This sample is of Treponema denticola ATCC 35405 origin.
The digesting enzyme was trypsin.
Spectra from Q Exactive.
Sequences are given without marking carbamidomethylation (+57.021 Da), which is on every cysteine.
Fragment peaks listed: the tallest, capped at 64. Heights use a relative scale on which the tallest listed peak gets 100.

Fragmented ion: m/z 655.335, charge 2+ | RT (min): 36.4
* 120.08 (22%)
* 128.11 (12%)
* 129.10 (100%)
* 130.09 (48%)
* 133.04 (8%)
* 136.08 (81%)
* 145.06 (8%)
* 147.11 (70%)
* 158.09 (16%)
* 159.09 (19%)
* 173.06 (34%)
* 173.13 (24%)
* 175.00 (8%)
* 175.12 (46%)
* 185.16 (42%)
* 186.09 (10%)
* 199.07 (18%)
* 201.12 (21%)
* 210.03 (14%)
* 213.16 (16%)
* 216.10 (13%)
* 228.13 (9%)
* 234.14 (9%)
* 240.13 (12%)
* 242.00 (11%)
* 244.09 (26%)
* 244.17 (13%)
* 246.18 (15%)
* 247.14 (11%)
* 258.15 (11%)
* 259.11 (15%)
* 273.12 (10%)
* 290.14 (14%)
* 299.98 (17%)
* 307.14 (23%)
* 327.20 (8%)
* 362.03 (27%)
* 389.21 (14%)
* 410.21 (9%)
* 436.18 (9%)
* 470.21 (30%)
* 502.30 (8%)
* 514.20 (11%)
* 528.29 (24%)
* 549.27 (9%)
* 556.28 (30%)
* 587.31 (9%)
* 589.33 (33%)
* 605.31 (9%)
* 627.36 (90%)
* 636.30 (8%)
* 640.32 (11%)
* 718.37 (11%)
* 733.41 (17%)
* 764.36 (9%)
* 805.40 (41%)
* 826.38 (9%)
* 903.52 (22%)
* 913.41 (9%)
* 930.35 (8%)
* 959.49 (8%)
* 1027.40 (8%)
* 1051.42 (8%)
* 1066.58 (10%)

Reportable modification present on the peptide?
No, none.

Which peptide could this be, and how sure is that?
DGAYGIKEETVK - 0.99

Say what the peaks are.
y1-H2O at 129.10 | y1-NH3 at 130.09 | imm(Y) at 136.08 | a2 at 145.06 | y1 at 147.11 | b2 at 173.06 | a3 at 216.10 | b3 at 244.09 | y2 at 246.18 | y5-H2O at 587.31 | y5 at 605.31 | y6 at 733.41 | y8 at 903.52 | y9 at 1066.58

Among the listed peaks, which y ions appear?
y1, y2, y5, y6, y8 and y9.

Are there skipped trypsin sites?
The chain stayed uncut after K7, which makes 1.